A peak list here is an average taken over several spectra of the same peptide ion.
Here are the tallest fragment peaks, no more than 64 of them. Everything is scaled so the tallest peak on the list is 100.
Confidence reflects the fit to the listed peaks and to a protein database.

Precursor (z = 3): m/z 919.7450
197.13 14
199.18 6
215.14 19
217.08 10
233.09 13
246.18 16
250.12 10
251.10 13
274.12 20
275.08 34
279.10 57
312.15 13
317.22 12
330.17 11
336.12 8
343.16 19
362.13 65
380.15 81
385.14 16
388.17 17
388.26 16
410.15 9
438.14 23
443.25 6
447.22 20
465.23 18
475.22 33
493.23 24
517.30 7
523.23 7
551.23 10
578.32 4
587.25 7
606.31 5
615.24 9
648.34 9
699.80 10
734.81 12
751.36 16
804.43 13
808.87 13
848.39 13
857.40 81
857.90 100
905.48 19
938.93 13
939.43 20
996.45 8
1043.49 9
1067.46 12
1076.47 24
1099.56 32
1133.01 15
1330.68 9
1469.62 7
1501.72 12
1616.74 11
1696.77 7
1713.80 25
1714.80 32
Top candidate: YDTIIC(+57.02)N(+0.98)YPN(+0.98)GDMVGHTGVMEAAVK
Certainty: firm
Mods: carbamidomethylation on C6, deamidation on N7 and deamidation on N10 | Monoisotopic mass: 2756.2132 Da | Matched intensity: 80% | Cleavages seen: 17 of 24 | Source protein: 2,3-bisphosphoglycerate-independent phosphoglycerate mutase (gpmI, P37689) | Protein positions: 392-416 | Residues whose order the peaks leave open: Y1-D2, G11-V14, G15-H16, G18-V19, V24-K25
Marked peaks: internal-TI-H2O = 197.13, internal-TI = 215.14, internal-DT = 217.08, y2 = 246.18, a2 = 251.10, internal-IC(+57.02) = 274.12, b2 = 279.10, internal-DTI-H2O = 312.15, y3 = 317.22, internal-DTI = 330.17, b3-H2O = 362.13, b3 = 380.15, internal-PN(+0.98)GD = 385.14, y4 = 388.26, internal-DTII = 443.25, a4 = 465.23, b4-H2O = 475.22, b4 = 493.23, y5 = 517.30, a5 = 578.32, b5 = 606.31, internal-PN(+0.98)GDMV = 615.24, y6 = 648.34, y15++ = 751.36, y8 = 804.43, y16++ = 808.87, y17-H2O++ = 848.39, y17++ = 857.40, y17++ 13C = 857.90, y9 = 905.48, y18++ = 938.93, y18++ 13C = 939.43, y19++ = 996.45, y20-H2O++ = 1067.46, y20++ = 1076.47, y11 = 1099.56, y21++ = 1133.01, y15 = 1501.72, y16 = 1616.74, y17-NH3 = 1696.77, y17 = 1713.80, y17 13C = 1714.80

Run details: Derived from Escherichia coli. The experiment used HCD for fragmentation.